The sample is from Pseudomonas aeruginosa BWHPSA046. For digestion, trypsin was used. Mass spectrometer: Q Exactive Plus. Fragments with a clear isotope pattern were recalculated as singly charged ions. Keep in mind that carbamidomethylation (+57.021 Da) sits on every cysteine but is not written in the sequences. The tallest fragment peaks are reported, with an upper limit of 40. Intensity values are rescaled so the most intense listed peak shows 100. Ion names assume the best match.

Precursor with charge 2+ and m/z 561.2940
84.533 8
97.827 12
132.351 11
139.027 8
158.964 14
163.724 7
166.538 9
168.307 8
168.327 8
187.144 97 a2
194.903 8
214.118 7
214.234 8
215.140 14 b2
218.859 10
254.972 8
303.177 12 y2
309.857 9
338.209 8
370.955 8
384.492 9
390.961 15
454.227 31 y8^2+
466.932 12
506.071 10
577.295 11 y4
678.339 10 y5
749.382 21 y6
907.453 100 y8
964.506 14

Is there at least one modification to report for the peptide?
The answer is no.

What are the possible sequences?
TLSAATHHQR (0.99)